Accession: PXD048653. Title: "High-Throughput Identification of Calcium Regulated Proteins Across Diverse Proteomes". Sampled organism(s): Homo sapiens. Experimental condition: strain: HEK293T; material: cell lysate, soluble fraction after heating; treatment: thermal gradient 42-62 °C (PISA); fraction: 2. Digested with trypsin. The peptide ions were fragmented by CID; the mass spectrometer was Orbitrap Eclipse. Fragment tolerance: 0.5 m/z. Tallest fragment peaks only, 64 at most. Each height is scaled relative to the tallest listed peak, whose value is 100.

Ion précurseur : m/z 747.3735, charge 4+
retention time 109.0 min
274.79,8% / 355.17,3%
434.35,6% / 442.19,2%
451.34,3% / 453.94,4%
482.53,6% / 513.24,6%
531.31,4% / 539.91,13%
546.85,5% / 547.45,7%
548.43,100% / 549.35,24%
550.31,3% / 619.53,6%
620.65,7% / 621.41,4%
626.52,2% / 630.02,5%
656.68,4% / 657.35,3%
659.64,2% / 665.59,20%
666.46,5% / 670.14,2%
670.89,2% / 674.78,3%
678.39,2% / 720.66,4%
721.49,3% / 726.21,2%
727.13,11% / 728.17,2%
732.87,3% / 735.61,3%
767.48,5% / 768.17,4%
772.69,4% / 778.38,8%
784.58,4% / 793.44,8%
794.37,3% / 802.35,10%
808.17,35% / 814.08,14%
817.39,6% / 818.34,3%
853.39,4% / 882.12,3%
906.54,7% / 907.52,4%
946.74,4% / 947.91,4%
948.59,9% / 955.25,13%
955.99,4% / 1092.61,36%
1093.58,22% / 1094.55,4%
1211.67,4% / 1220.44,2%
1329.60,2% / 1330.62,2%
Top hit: (tmtpro)-EPFDLGEPEQSNGGFPC(cam)TTAPK(tmtpro)
Certainty: 99%
PTMs: a TMTpro tag on the N-terminus, carbamidomethylation on C17 and a TMTpro tag on K22
Calculated mass: 2985.4675 Da
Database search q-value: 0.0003
Order not fixed by the main ion series: E1-F3, G6-E7, P8-S11, N12-F15, P16-T19
Peak identities: y2 = 548.43 | b7 = 1092.61 | y2 iso1 = 549.35 | b7 iso1 = 1093.58 | y7^2+ = 539.91 | b15^2+ = 955.25 | y11^2+ = 727.13 | y2^2+ = 274.79 | b4 = 793.44 | b5 = 906.54 | y3 = 619.53 | b11^2+ = 767.48 | b5 iso1 = 907.52 | y1 = 451.34 | b4 iso1 = 794.37 | b3 = 678.39